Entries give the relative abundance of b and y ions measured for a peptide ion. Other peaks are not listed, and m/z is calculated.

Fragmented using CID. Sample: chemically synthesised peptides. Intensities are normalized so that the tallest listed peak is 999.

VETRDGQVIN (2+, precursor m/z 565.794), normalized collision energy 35
229.118 90 b2+
246.145 200 y2+
301.151 20 b5++
329.661 20 b6++
330.166 20 b3+
345.213 50 y3+
393.691 60 b7++
401.214 90 y7++
443.225 539 b8++
451.738 70 y8++
473.272 60 y4+
486.267 749 b4+
499.767 999 b9++
516.259 140 y9++
530.293 110 y5+
601.294 50 b5+
645.320 50 y6+
658.315 60 b6+
786.374 240 b7+
801.421 70 y7+
885.442 849 b8+
902.469 140 y8+
998.527 659 b9+
1031.512 10 y9+

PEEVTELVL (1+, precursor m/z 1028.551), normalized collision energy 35
344.254 20 y3+
356.145 100 b3+
455.214 210 b4+
556.261 60 b5+
685.304 190 b6+
798.388 709 b7+
897.456 999 b8+

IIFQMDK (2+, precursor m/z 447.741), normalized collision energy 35
227.175 260 b2+
262.140 20 y2+
334.657 10 y5++
374.244 10 b3+
393.180 20 y3+
521.239 30 y4+
633.343 10 b5+
668.307 999 y5+
748.370 10 b6+
781.391 50 y6+

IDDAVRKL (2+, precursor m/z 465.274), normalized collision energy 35
229.118 160 b2+
258.187 10 y4++
260.197 30 y2+
293.705 140 y5++
344.145 150 b3+
351.219 939 y6++
399.727 270 b7++
408.732 999 y7++
415.182 60 b4+
416.298 180 y3+
514.251 10 b5+
515.366 230 y4+
586.404 260 y5+
670.352 60 b6+
701.430 490 y6+
798.447 50 b7+
816.457 280 y7+

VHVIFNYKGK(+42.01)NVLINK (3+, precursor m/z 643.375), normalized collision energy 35
237.135 150 b2+
261.156 20 y2+
336.203 130 b3+
374.240 20 y3+
449.287 20 b4+
487.324 20 y4+
528.332 10 y9++
586.392 10 y5+
596.355 20 b5+
614.846 20 b10++
666.885 30 y11++
700.435 20 y6+
710.398 10 b6+
721.401 20 b12++
740.420 150 y12++
777.943 40 b13++
796.962 450 y13++
834.485 50 b14++
846.496 999 y14++
873.462 20 b7+
891.507 20 b15++
927.562 40 y8+

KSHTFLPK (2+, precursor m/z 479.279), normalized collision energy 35
147.113 70 y1+
216.134 110 b2+
227.624 70 b4++
244.166 390 y2+
301.158 20 b5++
303.186 30 y5++
353.193 80 b3+
357.250 120 y3+
371.716 310 y6++
406.227 190 b7++
415.232 589 y7++
454.241 40 b4+
504.318 80 y4+
601.309 90 b5+
605.366 190 y5+
714.393 669 b6+
742.425 390 y6+
811.446 260 b7+
829.457 999 y7+

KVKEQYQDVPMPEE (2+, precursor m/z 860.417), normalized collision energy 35
356.266 40 b3+
374.156 649 y3+
505.196 40 y4+
602.249 470 y5+
608.322 20 b10++
613.367 20 b5+
673.842 50 b11++
701.317 170 y6+
722.369 30 b12++
776.430 50 b6+
786.890 220 b13++
796.369 40 y13++
816.344 20 y7+
904.489 70 b7+
944.403 20 y8+
1019.516 210 b8+
1107.466 20 y9+
1118.584 999 b9+
1215.637 30 b10+
1235.525 10 y10+
1346.677 579 b11+
1364.568 10 y11+
1492.662 20 y12+

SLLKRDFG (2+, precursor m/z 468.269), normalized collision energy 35
201.123 300 b2+
223.108 130 y2+
299.705 10 b5++
311.669 30 y5++
314.207 50 b3+
338.135 10 y3+
357.219 190 b6++
368.211 999 y6++
424.753 200 y7++
430.753 160 b7++
442.302 20 b4+
494.236 240 y4+
598.404 40 b5+
622.331 559 y5+
713.430 210 b6+
735.415 639 y6+

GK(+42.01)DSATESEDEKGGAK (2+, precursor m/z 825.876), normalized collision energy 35
275.171 30 y3+
332.193 240 y4+
343.161 200 b3+
409.680 10 b8++
430.193 50 b4+
460.288 180 y5+
460.720 50 y9++
501.230 110 b5+
525.241 20 y10++
575.765 90 y11++
589.330 480 y6+
602.278 80 b6+
611.283 40 y12++
654.799 729 y13++
660.284 20 b12++
704.357 280 y7+
712.313 549 y14++
731.321 130 b7+
752.824 40 b15++
797.366 90 y15++
818.353 30 b8+
833.400 100 y8+
920.432 999 y9+
947.395 60 b9+
1049.475 559 y10+
1062.422 220 b10+
1150.522 939 y11+
1191.465 80 b11+
1221.559 300 y12+
1308.591 320 y13+
1319.560 90 b12+
1376.581 50 b13+
1423.618 350 y14+
1433.603 40 b14+
1504.640 110 b15+

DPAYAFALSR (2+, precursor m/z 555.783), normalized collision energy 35
175.119 10 y1+
213.087 80 b2+
262.151 100 y2+
284.124 290 b3+
297.174 10 y5++
332.692 20 y6++
375.235 110 y3+
414.224 70 y7++
446.272 210 y4+
447.187 380 b4+
449.743 60 y8++
498.269 130 y9++
518.225 450 b5+
593.341 559 y5+
664.378 999 y6+
665.293 470 b6+
736.330 120 b7+
827.441 410 y7+
849.414 130 b8+
898.478 140 y8+
936.446 40 b9+

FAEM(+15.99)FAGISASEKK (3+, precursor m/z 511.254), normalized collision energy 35
219.113 110 b2+
275.208 50 y2+
325.179 40 y6++
348.155 20 b3+
410.232 20 y8++
445.751 30 y9++
491.282 50 y4+
495.191 20 b4+
519.285 30 y10++
562.320 60 y5+
592.803 160 y11++
642.259 30 b5+
649.352 150 y6+
657.324 999 y12++
692.842 400 y13++
713.296 20 b6+
770.318 70 b7+
819.457 40 y8+
883.402 30 b8+

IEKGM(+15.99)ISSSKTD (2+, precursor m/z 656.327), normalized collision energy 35
235.092 10 y2+
243.134 30 b2+
363.187 20 y3+
371.229 30 b3+
450.219 10 y4+
535.263 310 y10++
537.251 80 y5+
539.284 180 b10++
575.286 160 b5+
589.808 380 b11++
599.785 140 y11++
624.284 999 y6+
688.370 60 b6+
737.368 60 y7+
775.402 50 b7+
862.434 30 b8+
941.424 200 y9+
949.466 30 b9+
1069.519 60 y10+
1077.561 80 b10+